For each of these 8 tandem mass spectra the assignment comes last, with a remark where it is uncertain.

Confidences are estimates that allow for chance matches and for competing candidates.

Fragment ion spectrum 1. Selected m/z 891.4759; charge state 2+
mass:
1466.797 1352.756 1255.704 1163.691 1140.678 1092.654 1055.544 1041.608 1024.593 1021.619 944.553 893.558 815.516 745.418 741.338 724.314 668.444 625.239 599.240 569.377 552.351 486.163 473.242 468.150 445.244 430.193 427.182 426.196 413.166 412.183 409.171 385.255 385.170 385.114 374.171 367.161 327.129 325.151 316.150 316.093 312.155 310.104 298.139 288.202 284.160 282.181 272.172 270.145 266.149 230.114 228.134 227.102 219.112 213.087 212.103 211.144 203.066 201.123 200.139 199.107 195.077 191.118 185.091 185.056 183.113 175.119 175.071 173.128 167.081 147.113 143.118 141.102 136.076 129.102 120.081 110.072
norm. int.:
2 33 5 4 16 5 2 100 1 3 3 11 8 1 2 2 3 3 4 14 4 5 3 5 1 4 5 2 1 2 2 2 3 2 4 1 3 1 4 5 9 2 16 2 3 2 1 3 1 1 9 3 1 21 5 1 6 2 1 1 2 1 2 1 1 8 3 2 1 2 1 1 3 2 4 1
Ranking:
1. DSLNPDVPEFVPLALR	almost certain
Molecular formula: C81H128N20O25; Intensity explained: 77%
Peaks accounted for:
- 120.081: imm F
- 173.128: int(SL-CO)
- 175.071: a2
- 175.119: y1
- 183.113: int(SL-H2O)
- 185.056: b2-H2O
- 185.091: int(PD-CO)
- 199.107: int(PE-CO)
- 200.139: int(LN-CO)
- 201.123: int(SL)
- 203.066: b2
- 211.144: int(PL)
- 212.103: int(NP)
- 213.087: int(PD)
- 227.102: int(PE)
- 228.134: int(LN)
- 282.181: int(PLA)
- 288.202: y2
- 298.139: b3-H2O
- 312.155: int(PDV)
- 316.150: b3
- 327.129: int(NPD)
- 374.171: int(PEF)
- 412.183: b4-H2O
- 413.166: b4-NH3
- 426.196: int(NPDV)
- 430.193: b4
- 473.242: int(VPEF)
- 552.351: y5-NH3
- 569.377: y5
- 668.444: y6
- 724.314: b7-NH3
- 741.338: b7
- 815.516: y7
- 944.553: y8
- 1041.608: y9
- 1140.678: y10
- 1255.704: y11
- 1352.756: y12
- 1466.797: y13

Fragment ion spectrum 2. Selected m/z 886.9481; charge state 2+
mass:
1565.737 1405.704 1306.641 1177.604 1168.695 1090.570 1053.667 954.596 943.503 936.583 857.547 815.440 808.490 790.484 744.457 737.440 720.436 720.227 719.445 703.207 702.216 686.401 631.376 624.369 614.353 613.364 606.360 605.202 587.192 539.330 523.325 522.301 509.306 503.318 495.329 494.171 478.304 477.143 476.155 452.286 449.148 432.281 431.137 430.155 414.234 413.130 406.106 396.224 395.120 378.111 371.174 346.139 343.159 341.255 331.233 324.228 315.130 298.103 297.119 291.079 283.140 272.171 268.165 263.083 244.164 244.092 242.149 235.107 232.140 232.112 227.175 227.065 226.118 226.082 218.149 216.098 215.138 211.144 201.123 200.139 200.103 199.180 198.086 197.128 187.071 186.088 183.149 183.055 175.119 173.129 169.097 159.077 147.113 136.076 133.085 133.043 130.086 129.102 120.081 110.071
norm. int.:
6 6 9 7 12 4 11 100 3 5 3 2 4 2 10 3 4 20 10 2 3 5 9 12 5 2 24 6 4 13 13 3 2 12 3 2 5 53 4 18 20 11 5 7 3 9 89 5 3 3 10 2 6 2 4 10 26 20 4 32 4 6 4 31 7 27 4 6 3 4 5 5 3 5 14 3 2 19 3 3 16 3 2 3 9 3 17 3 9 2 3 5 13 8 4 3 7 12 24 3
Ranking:
1. C[Pyro-carbamidomethyl]FDAQDVPLLQATIAK	highly likely
Intensity explained: 73%
Peaks accounted for:
- 120.081: imm F
- 129.102: y1-H2O
- 130.086: y1-NH3
- 147.113: y1
- 159.077: int(DA-CO)
- 183.149: int(PL-CO)
- 187.071: int(DA)
- 197.128: int(VP)
- 199.180: int(LL-CO)
- 200.103: int(AQ)
- 200.139: y2-H2O
- 201.123: y2-NH3
- 211.144: int(PL)
- 215.138: int(TI)
- 216.098: int(QD-CO)
- 218.149: y2
- 227.175: int(LL)
- 242.149: int(LQ)
- 244.092: int(QD)
- 263.083: a2
- 291.079: b2
- 315.130: int(DAQ)
- 324.228: int(PLL)
- 331.233: y3
- 343.159: int(QDV)
- 378.111: a3
- 406.106: b3
- 414.234: int(LQAT)
- 430.155: int(DAQD)
- 432.281: y4
- 449.148: a4
- 452.286: int(PLLQ)
- 477.143: b4
- 503.318: y5
- 523.325: int(PLLQA)
- 587.192: b5-H2O
- 605.202: b5
- 613.364: y6-H2O
- 614.353: y6-NH3
- 624.369: int(PLLQAT)
- 631.376: y6
- 702.216: b6-H2O
- 703.207: b6-NH3
- 720.227: b6
- 744.457: y7
- 815.440: y15(2+)
- 857.547: y8
- 936.583: y9-H2O
- 954.596: y9
- 1053.667: y10
- 1168.695: y11

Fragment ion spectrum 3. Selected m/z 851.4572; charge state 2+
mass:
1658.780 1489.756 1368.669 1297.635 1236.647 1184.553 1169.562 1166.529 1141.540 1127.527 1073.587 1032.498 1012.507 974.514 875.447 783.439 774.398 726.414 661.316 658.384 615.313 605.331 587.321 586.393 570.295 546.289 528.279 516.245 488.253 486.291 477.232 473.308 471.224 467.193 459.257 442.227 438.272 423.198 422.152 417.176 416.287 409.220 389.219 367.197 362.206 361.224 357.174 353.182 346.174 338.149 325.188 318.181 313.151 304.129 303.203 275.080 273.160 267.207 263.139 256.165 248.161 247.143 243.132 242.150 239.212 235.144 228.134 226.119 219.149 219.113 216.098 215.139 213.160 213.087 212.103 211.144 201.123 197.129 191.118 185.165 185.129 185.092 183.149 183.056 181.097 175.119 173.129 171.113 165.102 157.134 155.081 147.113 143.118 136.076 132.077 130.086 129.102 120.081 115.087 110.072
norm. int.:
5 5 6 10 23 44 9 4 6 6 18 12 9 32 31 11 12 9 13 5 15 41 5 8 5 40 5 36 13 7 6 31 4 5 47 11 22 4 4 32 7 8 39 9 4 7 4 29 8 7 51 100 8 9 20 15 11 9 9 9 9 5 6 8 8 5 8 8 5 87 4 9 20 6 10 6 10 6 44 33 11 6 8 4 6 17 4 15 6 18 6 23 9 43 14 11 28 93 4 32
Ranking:
1. IVN[Ammonia-loss]GVYVVTLDSPNTK	more likely than not
Peaks accounted for:
- 129.102: y1-H2O
- 130.086: y1-NH3
- 136.076: imm Y
- 147.113: y1
- 185.165: a2
- 213.160: b2
- 248.161: y2
- 313.151: int(PNT)
- 353.182: int(VN[Ammonia-loss]GV)
- 362.206: y3
- 367.197: b4
- 417.176: int(N[Ammonia-loss]GVY)
- 442.227: y4-NH3
- 459.257: y4
- 528.279: y5-H2O
- 546.289: y5
- 661.316: y6
- 774.398: y7
- 875.447: y8
- 974.514: y9
- 1073.587: y10
- 1236.647: y11
- 1489.756: y14

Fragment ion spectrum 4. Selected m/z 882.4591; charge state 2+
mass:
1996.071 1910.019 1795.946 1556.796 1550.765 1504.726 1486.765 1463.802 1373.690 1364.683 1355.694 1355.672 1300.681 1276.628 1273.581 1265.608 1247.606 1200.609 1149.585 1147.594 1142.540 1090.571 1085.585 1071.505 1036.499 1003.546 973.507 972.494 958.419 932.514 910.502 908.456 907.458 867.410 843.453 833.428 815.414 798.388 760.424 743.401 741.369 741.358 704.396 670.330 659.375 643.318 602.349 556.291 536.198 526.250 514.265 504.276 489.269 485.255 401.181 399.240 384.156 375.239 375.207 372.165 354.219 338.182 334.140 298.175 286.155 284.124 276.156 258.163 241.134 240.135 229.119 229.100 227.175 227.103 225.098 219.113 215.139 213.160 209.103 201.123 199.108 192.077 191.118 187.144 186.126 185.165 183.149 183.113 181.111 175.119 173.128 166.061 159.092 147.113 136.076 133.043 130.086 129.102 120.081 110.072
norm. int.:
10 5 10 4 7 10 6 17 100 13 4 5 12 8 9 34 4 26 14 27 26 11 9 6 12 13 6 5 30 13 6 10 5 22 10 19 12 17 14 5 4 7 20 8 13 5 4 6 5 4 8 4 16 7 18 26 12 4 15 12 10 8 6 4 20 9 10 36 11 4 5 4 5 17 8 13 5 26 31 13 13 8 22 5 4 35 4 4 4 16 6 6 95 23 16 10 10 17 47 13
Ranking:
1. IVWVDLEM[Oxidation]TGLNVEK selected as M+2	almost certain
Molecular formula: C79H128N18O25S; Intensity explained: 29%; Source protein: Probable oligoribonuclease (LOC118276273, A0A2H1VBG2)
Peaks accounted for:
- 129.102: y1-H2O
- 130.086: y1-NH3
- 147.113: y1
- 159.092: imm W
- 185.165: a2
- 213.160: b2
- 276.156: y2
- 399.240: b3
- 401.181: int(WVD)
- 489.269: y4
- 514.265: int(WVDL)
- 602.349: y5
- 659.375: y6
- 743.401: y7-NH3
- 760.424: y7
- 907.458: y8
- 908.456: y8 M+1
- 1036.499: y9
- 1085.585: y10-CH4SO
- 1149.585: y10
- 1200.609: y11-CH4SO
- 1486.765: b13

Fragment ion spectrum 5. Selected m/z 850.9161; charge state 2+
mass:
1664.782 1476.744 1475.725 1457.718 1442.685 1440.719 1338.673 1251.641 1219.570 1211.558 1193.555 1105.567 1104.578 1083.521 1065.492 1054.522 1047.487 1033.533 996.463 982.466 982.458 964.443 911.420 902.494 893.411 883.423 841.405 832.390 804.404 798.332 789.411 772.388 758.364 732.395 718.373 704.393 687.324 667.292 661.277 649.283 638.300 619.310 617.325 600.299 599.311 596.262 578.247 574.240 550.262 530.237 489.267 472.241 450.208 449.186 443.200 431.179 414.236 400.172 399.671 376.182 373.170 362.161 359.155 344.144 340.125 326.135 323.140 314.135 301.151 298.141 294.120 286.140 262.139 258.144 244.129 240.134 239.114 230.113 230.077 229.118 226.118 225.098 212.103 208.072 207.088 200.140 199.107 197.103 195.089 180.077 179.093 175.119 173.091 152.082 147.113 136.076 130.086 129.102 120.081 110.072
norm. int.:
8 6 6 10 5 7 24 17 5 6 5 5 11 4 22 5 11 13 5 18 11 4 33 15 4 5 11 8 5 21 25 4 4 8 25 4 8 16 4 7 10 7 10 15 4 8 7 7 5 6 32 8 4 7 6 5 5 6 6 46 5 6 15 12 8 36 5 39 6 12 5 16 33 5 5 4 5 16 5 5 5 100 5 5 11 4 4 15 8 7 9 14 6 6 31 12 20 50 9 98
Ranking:
1. HSHSFAMLATQLNDK selected as M+1	almost certain
Molecular formula: C73H114N22O23S; Intensity explained: 70%
Peaks accounted for:
- 110.072: imm H
- 120.081: imm F
- 129.102: y1-H2O
- 130.086: y1-NH3
- 147.113: y1
- 173.091: int(AT)
- 197.103: a2
- 207.088: b2-H2O
- 212.103: int(TQ-H2O)
- 225.098: b2
- 230.077: int(ND)
- 230.113: int(TQ)
- 244.129: y2-H2O
- 262.139: y2
- 301.151: int(ATQ)
- 344.144: b3-H2O
- 359.155: y3-NH3
- 362.161: b3
- 376.182: y3
- 399.671: b7(2+)
- 400.172: b7(2+) M+1
- 414.236: int(LATQ)
- 431.179: b4-H2O
- 443.200: int(HSFA)
- 449.186: b4
- 472.241: y4-NH3
- 489.267: y4
- 578.247: b5-H2O
- 596.262: b5
- 599.311: y5-H2O
- 600.299: y5-NH3
- 617.325: y5
- 649.283: b6-H2O
- 667.292: b6
- 718.373: y6
- 772.388: y7-NH3
- 789.411: y7
- 798.332: b7
- 841.405: precursor-H2O(2+)
- 883.423: a8
- 893.411: b8-H2O
- 902.494: y8
- 911.420: b8
- 964.443: b9-H2O
- 982.458: b9
- 1033.533: y9
- 1065.492: b10-H2O
- 1104.578: y10
- 1193.555: b11-H2O
- 1211.558: b11
- 1251.641: y11
- 1338.673: y12
- 1457.718: y13-H2O
- 1475.725: y13

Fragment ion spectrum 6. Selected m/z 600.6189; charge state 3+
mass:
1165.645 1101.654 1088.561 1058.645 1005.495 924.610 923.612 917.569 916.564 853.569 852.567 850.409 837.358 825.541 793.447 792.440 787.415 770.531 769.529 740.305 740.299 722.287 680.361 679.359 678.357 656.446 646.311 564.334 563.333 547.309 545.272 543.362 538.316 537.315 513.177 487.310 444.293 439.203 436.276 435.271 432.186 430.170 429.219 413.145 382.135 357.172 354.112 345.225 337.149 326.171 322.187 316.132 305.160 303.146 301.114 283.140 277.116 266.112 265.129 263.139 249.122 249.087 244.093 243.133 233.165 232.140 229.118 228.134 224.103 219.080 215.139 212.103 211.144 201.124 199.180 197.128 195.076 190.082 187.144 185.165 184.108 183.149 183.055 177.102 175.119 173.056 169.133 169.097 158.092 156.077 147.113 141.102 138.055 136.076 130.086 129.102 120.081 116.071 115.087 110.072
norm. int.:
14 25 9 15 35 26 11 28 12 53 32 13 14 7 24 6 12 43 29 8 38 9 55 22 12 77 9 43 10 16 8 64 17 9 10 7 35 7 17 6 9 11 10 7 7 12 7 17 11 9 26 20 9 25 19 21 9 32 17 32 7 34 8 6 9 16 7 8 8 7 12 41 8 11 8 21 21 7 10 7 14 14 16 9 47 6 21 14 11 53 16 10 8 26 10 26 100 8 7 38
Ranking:
1. VQMHEDPIGFTLEFH	highly likely
Molecular formula: C82H118N20O24S; Intensity explained: 16%
Peaks accounted for:
- 110.072: imm H
- 120.081: imm F
- 156.077: y1
- 228.134: b2
- 303.146: y2
- 432.186: y3
- 545.272: y4
- 646.311: y5
- 722.287: b6-H2O
- 740.305: b6
- 837.358: b7
- 850.409: y7

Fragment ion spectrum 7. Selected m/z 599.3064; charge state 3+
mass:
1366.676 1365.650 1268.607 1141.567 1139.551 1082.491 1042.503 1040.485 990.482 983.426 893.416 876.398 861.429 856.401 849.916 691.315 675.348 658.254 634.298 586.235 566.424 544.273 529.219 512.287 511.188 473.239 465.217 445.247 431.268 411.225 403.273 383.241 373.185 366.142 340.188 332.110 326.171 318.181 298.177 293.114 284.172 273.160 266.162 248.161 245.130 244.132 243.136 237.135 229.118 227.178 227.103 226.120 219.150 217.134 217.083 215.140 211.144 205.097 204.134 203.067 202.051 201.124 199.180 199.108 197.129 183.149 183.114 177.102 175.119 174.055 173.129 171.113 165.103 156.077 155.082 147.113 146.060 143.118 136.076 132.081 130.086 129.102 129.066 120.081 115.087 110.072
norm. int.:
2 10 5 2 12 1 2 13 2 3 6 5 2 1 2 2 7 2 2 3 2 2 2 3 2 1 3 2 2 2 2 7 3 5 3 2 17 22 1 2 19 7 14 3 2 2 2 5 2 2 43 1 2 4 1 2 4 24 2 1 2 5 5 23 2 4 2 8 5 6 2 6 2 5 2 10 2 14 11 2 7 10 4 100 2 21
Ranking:
1. FGLLPEVFW[Dioxidation]YEVHK	highly likely
Molecular formula: C89H122N18O22; Intensity explained: 81%
Peaks accounted for:
- 110.072: imm H
- 120.081: imm F
- 129.102: y1-H2O
- 130.086: y1-NH3
- 136.076: imm Y
- 143.118: int(GL-CO)
- 147.113: y1
- 171.113: int(GL)
- 177.102: a2
- 183.149: int(LP-CO)
- 199.108: int(PE-CO)
- 199.180: int(LL-CO)
- 201.124: int(EV-CO)
- 205.097: b2
- 211.144: int(LP)
- 227.103: int(PE)
- 227.178: int(LL)
- 229.118: int(EV)
- 237.135: int(VH)
- 266.162: y2-H2O
- 284.172: y2
- 293.114: int(YE)
- 318.181: b3
- 326.171: int(PEV)
- 340.188: int(LPE)
- 366.142: int(FW[Dioxidation])
- 383.241: y3
- 403.273: a4
- 431.268: b4
- 465.217: int(VFW[Dioxidation])
- 473.239: int(PEVF)
- 512.287: y4
- 658.254: int(FW[Dioxidation]YE)
- 675.348: y5
- 876.398: y6-NH3
- 893.416: y6
- 1040.485: y7
- 1139.551: y8
- 1268.607: y9
- 1365.650: y10

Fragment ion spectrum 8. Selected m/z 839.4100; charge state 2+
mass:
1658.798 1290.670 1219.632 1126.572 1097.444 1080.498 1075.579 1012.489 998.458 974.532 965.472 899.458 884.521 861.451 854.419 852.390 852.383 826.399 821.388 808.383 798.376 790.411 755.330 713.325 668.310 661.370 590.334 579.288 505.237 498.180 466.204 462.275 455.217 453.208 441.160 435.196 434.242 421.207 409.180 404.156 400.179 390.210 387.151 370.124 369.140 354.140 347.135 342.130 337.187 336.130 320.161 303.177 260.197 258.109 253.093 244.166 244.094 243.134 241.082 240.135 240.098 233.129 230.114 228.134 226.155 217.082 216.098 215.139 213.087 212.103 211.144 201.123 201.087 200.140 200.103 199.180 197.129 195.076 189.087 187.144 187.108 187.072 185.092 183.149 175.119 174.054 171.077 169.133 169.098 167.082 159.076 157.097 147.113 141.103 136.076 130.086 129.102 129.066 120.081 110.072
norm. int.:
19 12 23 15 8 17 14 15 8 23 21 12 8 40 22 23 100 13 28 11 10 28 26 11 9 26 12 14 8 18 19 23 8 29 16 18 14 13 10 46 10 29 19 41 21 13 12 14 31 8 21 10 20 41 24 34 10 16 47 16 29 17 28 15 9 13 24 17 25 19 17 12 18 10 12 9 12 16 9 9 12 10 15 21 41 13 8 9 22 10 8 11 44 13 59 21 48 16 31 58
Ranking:
1. QEEAGSTLAEAQAMLK selected as M+1	almost certain
Molecular formula: C69H117N19O27S; Intensity explained: 31%
Peaks accounted for:
- 129.102: y1-H2O
- 130.086: y1-NH3
- 147.113: y1
- 216.098: int(AGS)
- 230.114: a2
- 240.098: b2-H2O
- 241.082: b2-NH3
- 258.109: b2
- 260.197: y2
- 369.140: b3-H2O
- 370.124: b3-NH3
- 387.151: b3
- 441.160: b4-NH3
- 462.275: y4
- 498.180: b5-NH3
- 590.334: y5
- 661.370: y6
- 790.411: y7
- 861.451: y8
- 974.532: y9
- 1075.579: y10
- 1219.632: y12
- 1290.670: y13

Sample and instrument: The study's record names Spodoptera frugiperda and Trichoplusia ni. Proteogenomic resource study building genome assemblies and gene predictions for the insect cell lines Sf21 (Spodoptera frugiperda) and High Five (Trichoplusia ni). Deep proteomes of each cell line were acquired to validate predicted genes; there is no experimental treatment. Protease used: trypsin. These are deconvoluted peaks, so an ion of higher charge, the precursor included, can appear at its 1+ m/z.